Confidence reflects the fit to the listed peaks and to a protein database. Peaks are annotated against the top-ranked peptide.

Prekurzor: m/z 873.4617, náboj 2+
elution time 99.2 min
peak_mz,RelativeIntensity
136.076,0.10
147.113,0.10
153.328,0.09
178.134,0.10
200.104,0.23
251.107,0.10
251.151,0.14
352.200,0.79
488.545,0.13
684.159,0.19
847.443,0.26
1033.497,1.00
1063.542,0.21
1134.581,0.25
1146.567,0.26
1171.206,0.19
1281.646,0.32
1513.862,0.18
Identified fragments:
147.113	y1
251.151	internal-LH
352.200	b3
1063.542	y9
1134.581	y10
1281.646	y11
Ranking:
1) TLHIFASEPVEEFVK (good)
Modifications: none
Molecular formula: C82H124N18O24
Error: +3.0 ppm
Matched intensity: 39%
Bonds covered: 5 of 14
Protein: Integrin alpha-L (Itgal, P24063)
Position in protein: 296-310
Taxon: Mus musculus
Precursor neutral mass: 1744.909 Da
Order not shown by the fragments: T1-H3, S7-V14

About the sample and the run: The biological material was derived from Mus musculus. Experimental condition: strain: EL4; tumor type: T cell lymphoma; extract: membrane-enriched fraction. Enzymatic digestion was performed using trypsin. The mass spectrometer used was Q Exactive, with HCD as the fragmentation method.